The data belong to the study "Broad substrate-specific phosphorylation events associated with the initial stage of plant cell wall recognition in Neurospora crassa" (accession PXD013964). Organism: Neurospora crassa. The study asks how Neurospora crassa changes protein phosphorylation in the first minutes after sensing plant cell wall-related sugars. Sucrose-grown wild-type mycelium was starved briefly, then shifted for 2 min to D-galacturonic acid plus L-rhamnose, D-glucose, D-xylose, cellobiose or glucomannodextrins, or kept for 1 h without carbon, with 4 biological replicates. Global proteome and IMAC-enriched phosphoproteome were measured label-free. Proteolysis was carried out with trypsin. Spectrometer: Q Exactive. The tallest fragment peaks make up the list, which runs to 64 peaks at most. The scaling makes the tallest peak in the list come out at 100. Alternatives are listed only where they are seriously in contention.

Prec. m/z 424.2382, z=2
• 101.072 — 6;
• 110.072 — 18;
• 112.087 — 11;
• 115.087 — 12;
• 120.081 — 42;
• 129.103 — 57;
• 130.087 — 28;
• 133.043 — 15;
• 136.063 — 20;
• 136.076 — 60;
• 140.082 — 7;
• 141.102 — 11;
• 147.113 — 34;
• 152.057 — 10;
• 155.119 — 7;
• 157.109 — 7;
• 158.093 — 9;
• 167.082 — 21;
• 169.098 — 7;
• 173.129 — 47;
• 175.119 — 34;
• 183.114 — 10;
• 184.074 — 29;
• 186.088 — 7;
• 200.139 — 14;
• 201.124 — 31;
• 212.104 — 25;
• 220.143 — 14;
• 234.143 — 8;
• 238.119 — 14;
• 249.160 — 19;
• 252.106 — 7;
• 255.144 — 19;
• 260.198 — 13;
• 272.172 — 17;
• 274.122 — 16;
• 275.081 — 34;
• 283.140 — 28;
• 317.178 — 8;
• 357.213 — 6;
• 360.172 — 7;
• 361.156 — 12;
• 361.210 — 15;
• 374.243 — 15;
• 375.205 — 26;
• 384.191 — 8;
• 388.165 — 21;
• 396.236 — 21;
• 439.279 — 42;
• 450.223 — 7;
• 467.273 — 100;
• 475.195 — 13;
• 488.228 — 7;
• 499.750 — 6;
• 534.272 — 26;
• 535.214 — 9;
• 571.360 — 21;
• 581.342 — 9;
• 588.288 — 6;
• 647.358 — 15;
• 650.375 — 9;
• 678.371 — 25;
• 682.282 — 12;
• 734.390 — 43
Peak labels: y1 +K (147.113); y2 +I (260.198); y3 +N (374.243); y4 +C(+57.02) (534.272); y5 +L (647.358); y6 +S (734.390); b2 +IS (201.124); b5 +LC(+57.02)N (588.288); y1-H2O (129.103); y1-NH3 (130.087); y3-NH3 (357.213); b2-H2O (183.114); a2 (173.129); int(SLC(+57.02)) (361.156); int(LC(+57.02)N) (388.165); immonium C(cam) (133.043)
Match: ISLC(+57.02)NIK
Certainty: near certain, 99%
Mods: carbamidomethylation on C4
Monoisotopic mass: 846.4633 Da
Mass error: -1.7 ppm
Bonds covered: 6 of 6
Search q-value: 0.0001
Observed mass: 846.462 Da
Order not fixed by the main ion series: none